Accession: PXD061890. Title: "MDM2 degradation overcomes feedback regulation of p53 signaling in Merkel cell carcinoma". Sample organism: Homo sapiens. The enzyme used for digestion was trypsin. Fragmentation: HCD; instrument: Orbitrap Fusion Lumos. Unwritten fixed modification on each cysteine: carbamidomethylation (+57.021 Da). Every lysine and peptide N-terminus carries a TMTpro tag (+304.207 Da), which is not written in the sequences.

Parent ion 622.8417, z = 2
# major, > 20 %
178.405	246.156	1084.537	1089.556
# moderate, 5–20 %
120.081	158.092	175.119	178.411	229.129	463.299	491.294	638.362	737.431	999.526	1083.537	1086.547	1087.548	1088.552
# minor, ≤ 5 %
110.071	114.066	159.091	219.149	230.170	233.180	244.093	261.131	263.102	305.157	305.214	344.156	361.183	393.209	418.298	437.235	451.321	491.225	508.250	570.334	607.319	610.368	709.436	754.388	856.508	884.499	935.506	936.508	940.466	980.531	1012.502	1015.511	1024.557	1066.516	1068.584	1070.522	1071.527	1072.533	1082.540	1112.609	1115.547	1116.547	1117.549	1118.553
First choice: WFVFDAR
Probability: 99%
Taxon: Homo sapiens
Precursor neutral mass: 1243.669 Da
Order not shown by the fragments: none
Fragment ions: Imm-F = 120.081, y1-NH3 = 158.092, Imm-W = 159.091, y1 = 175.119, y2-NH3 = 229.129, y2 = 246.156, int(FD) = 263.102, intact tag = 305.214, y3-NH3 = 344.156, y3 = 361.183, a1 = 463.299, y4-NH3 = 491.225, b1 = 491.294, y4 = 508.250, y5 = 607.319, a2 = 610.368, b2 = 638.362, a3 = 709.436, b3 = 737.431, y6 = 754.388, a4 = 856.508, b4 = 884.499, b5 = 999.526